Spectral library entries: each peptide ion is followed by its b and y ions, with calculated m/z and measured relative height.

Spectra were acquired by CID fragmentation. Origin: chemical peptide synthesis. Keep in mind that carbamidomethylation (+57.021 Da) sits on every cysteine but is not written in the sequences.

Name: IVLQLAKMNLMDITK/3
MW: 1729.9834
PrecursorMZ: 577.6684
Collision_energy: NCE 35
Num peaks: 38
181.126 1 y3^2
213.160 7 b2
248.160 1 y2
304.160 1 y5^2
326.244 2 b3
360.702 1 y6^2
361.245 2 y3
383.763 1 b7^2
417.723 1 y7^2
449.283 3 b8^2
454.302 3 b4
476.271 3 y4
483.243 2 y8^2
506.305 6 b9^2
547.291 7 y9^2
562.847 13 b10^2
567.386 4 b5
607.312 13 y5
628.367 2 b11^2
638.424 4 b6
639.351 16 y11^2
685.880 5 b12^2
703.381 18 y12^2
720.396 5 y6
742.422 4 b13^2
759.923 100 y13^2
766.519 3 b7
792.946 3 b14^2
809.457 8 y14^2
834.439 3 y7
897.559 2 b8
965.479 2 y8
1011.602 1 b9
1093.574 1 y9
1124.686 1 b10
1164.612 1 y10
1277.696 1 y11
1370.753 1 b12

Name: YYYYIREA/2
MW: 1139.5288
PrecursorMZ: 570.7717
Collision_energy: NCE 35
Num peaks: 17
219.098 1 y2
326.177 1 y5^2
327.134 36 b2
375.199 14 y3
407.708 3 y6^2
461.727 2 b6^2
488.283 20 y4
489.240 4 y7^2
490.197 20 b3
526.248 8 b7^2
651.346 36 y5
653.261 6 b4
766.345 5 b5
814.409 100 y6
922.446 6 b6
977.473 3 y7
1051.488 1 b7

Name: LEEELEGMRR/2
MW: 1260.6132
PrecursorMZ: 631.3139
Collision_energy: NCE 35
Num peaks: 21
243.134 13 b2
324.666 2 y5^2
331.220 3 y2
372.177 11 b3
381.208 32 y6^2
445.729 40 y7^2
462.261 3 y3
501.219 30 b4
510.251 100 y8^2
519.282 36 y4
544.258 4 b9^2
574.772 21 y9^2
614.303 30 b5
648.325 3 y5
743.346 6 b6
761.409 9 y6
800.367 5 b7
890.451 2 y7
931.408 2 b8
1019.494 3 y8
1087.509 31 b9

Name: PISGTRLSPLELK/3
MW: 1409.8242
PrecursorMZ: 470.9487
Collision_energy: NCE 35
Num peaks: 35
147.113 1 y1
195.123 1 y3^2
211.144 10 b2
251.665 1 y4^2
260.197 17 y2
298.176 2 b3
300.192 1 y5^2
306.677 1 b6^2
343.708 1 y6^2
355.198 1 b4
363.219 1 b7^2
389.239 1 y3
400.250 1 y7^2
406.735 1 b8^2
455.261 1 b9^2
456.245 1 b5
478.300 1 y8^2
511.803 2 b10^2
528.824 1 y9^2
557.335 6 y10^2
576.325 20 b11^2
599.376 2 y5
600.851 100 y11^2
612.346 2 b6
632.867 3 b12^2
657.393 29 y12^2
686.408 1 y6
725.430 1 b7
799.492 1 y7
812.462 3 b8
1022.599 1 b10
1056.641 1 y9
1113.663 1 y10
1151.642 1 b11
1200.695 1 y11

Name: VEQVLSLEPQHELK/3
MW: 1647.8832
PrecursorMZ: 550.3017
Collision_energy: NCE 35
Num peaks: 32
195.123 1 y3^2
229.118 12 b2
260.197 2 y2
327.682 1 y5^2
357.177 6 b3
376.208 6 y6^2
389.239 1 y3
440.730 2 y7^2
456.245 3 b4
497.272 3 y8^2
526.298 1 y4
540.788 13 y9^2
569.329 2 b5
597.330 18 y10^2
630.833 1 b11^2
646.864 15 y11^2
654.357 1 y5
656.361 1 b6
695.354 1 b12^2
710.893 100 y12^2
751.410 8 y6
769.445 1 b7
775.415 18 y13^2
880.452 2 y7
898.488 1 b8
993.536 1 y8
995.541 1 b9
1080.568 1 y9
1123.599 1 b10
1193.652 1 y10
1292.721 1 y11
1389.701 1 b12

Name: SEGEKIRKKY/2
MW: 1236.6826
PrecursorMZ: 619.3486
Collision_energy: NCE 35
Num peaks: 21
182.081 1 y1
217.082 4 b2
274.103 3 b3
310.176 7 y2
403.146 4 b4
418.279 2 y6^2
438.271 3 y3
464.764 6 b8^2
482.801 1 y7^2
511.311 52 y8^2
528.812 100 b9^2
531.241 2 b5
575.833 3 y9^2
594.372 8 y4
644.325 4 b6
707.456 9 y5
800.426 4 b7
835.551 7 y6
928.521 12 b8
964.594 1 y7
1021.615 5 y8

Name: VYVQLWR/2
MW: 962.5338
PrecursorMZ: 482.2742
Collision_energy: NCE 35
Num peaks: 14
175.119 3 y1
263.139 45 b2
301.674 1 y4^2
351.208 11 y5^2
361.198 21 y2
362.207 14 b3
432.740 4 y6^2
474.282 15 y3
490.266 1 b4
602.341 37 y4
603.350 19 b5
701.409 100 y5
789.429 5 b6
864.473 6 y6

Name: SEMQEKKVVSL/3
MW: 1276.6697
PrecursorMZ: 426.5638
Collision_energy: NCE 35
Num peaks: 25
132.102 1 y1
217.082 15 b2
219.134 2 y2
273.186 1 y5^2
318.202 1 y3
337.234 1 y6^2
348.122 1 b3
401.755 1 y7^2
417.271 4 y4
431.210 1 b7^2
465.785 5 y8^2
476.181 1 b4
480.745 1 b8^2
530.279 4 b9^2
531.305 100 y9^2
545.366 1 y5
573.795 14 b10^2
595.826 8 y10^2
605.224 1 b5
673.461 1 y6
733.319 1 b6
802.503 1 y7
861.413 1 b7
930.562 1 y8
960.482 1 b8

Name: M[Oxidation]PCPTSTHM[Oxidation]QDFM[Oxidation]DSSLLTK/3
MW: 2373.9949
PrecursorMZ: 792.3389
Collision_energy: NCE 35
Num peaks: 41
245.095 2 b2
248.160 2 y2
281.184 1 y5^2
361.245 4 y3
382.213 3 y7^2
405.126 8 b3
455.731 6 y8^2
464.686 7 b8^2
474.329 4 y4
502.179 3 b4
529.265 6 y9^2
538.204 8 b9^2
561.361 9 y5
586.779 9 y10^2
602.233 12 b10^2
603.227 8 b5
648.393 18 y6
650.808 12 y11^2
659.747 15 b11^2
724.326 17 y12^2
733.281 16 b12^2
763.420 26 y7
806.799 5 b13^2
843.379 6 y14^2
864.312 22 b14^2
886.895 9 y15^2
907.828 2 b15^2
910.455 17 y8
928.365 13 b8
985.945 100 y17^2
1007.886 8 b17^2
1057.523 22 y9
1064.428 8 b18^2
1065.961 34 y18^2
1075.401 2 b9
1114.952 15 b19^2
1172.550 9 y10
1203.459 2 b10
1300.609 7 y11
1447.644 2 y12
1685.751 1 y14

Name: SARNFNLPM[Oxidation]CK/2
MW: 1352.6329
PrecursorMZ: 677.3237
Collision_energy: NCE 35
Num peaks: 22
307.143 12 y2
315.178 4 b3
389.683 1 y6^2
402.212 1 b7^2
429.220 2 b4
454.179 3 y3
520.239 1 y8^2
524.256 1 b9^2
551.232 70 y4
576.289 6 b5
598.289 3 y9^2
604.271 4 b10^2
664.316 7 y5
690.332 14 b6
778.359 5 y6
803.416 100 b7
900.469 3 b8
925.427 2 y7
1039.470 3 y8
1047.504 11 b9
1195.571 1 y9
1207.535 5 b10

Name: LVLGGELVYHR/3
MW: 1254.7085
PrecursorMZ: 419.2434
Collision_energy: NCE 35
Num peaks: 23
175.119 1 y1
213.160 100 b2
238.124 1 y3^2
287.658 2 y4^2
312.178 2 y2
326.244 11 b3
344.200 4 y5^2
383.265 2 b4
408.722 1 y6^2
437.233 13 y7^2
440.287 1 b5
465.743 63 y8^2
475.241 9 y3
541.306 1 b10^2
569.329 3 b6
571.819 45 y10^2
574.310 4 y4
682.413 3 b7
687.394 2 y5
781.482 1 b8
816.436 1 y6
873.458 1 y7
930.479 1 y8

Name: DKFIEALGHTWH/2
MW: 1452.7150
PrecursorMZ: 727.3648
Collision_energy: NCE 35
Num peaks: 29
244.129 8 b2
342.156 29 y2
375.688 1 y6^2
391.198 20 b3
409.226 3 b7^2
411.206 1 y7^2
443.204 20 y3
475.728 3 y8^2
504.282 27 b4
506.267 2 b9^2
532.270 3 y9^2
580.263 23 y4
605.804 35 y10^2
633.324 31 b5
637.284 100 y5
649.830 13 b11^2
669.851 81 y11^2
704.361 53 b6
750.368 36 y6
817.445 60 b7
821.405 64 y7
874.467 19 b8
950.448 68 y8
1011.526 29 b9
1063.532 53 y9
1112.573 20 b10
1210.600 33 y10
1298.653 65 b11
1338.695 1 y11

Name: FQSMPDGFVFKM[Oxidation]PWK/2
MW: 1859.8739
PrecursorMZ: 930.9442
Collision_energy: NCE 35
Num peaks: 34
276.134 11 b2
333.192 2 y2
363.166 16 b3
430.245 23 y3
476.260 23 y7^2
494.207 13 b4
577.280 14 y4
578.305 17 y9^2
591.260 8 b5
684.344 40 y11^2
705.375 29 y5
706.286 17 b6
716.325 12 b12^2
749.865 28 y12^2
763.308 12 b7
793.381 65 y13^2
852.444 27 y6
857.410 22 y14^2
857.891 22 b14^2
910.376 14 b8
951.512 11 y7
1009.445 7 b9
1098.580 7 y8
1155.602 46 y9
1156.513 52 b10
1270.629 13 y10
1284.608 11 b11
1367.682 100 y11
1431.644 20 b12
1498.722 4 y12
1528.696 2 b13
1585.754 19 y13
1713.813 5 y14
1714.776 6 b14